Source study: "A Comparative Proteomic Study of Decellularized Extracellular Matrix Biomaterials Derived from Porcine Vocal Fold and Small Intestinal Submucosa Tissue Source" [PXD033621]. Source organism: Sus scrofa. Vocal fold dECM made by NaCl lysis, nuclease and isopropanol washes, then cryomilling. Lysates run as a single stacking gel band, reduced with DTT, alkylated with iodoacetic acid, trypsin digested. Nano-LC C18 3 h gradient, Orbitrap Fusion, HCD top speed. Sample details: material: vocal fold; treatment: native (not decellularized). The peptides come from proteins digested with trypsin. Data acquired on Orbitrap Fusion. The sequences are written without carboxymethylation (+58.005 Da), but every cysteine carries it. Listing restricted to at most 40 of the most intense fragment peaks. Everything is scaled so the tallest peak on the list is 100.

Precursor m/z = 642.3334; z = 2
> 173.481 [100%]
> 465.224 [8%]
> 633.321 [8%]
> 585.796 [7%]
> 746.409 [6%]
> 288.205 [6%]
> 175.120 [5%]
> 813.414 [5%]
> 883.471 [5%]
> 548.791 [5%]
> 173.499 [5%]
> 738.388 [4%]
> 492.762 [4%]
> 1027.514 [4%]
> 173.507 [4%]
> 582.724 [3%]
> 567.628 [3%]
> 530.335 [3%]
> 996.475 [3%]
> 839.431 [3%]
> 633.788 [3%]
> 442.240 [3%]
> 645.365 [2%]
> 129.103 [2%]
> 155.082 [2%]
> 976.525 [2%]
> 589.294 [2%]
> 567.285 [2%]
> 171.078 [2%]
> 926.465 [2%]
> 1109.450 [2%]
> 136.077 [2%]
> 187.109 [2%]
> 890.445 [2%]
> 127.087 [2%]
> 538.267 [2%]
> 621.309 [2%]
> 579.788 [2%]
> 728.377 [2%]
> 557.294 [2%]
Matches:
- IGETHTDIELR: 0.99
Mods: none
Chemical formula: C54H90N16O20
Precursor mass error: +0.4 ppm
Matched intensity: 20%
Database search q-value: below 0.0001
Precursor neutral mass: 1282.652 Da
Explained peaks:
| m/z | ion |
|---|---|
| 175.120 | y1 |
| 288.205 | y2 |
| 530.335 | y4 |
| 645.365 | y5 |
| 746.409 | y6 |
| 883.471 | y7 |
| 442.240 | y7++ |
| 492.762 | y8++ |
| 585.796 | y10++ |
| 538.267 | b5 |
| 996.475 | b9 |
| 621.309 | b6-H2O |